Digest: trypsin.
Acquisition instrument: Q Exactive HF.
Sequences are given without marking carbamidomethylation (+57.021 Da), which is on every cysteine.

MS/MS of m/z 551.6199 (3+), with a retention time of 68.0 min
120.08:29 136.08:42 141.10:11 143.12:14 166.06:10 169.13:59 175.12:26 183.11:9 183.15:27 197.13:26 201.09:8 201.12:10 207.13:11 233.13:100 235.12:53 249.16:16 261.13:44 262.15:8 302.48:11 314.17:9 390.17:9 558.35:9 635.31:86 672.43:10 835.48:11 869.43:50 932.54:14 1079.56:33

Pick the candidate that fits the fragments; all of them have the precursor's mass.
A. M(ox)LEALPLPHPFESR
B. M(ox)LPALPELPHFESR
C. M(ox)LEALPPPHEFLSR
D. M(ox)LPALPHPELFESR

Option A. Counting the matched b and y ions gives 7 for A, 3 for B, 5 for C and 3 for D.

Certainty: very strong, 99%
Interpreted peaks: 233.13 = a2+, 635.31 = y5+, 235.12 = internal PH, 869.43 = y7+, 261.13 = b2+, 1079.56 = y9+, 120.08 = F immonium, 197.13 = b2-CH4SO+, 175.12 = y1+, 207.13 = internal PH-CO, 390.17 = b3+, 314.17 = internal LEA, 262.15 = y2+, 201.09 = internal EA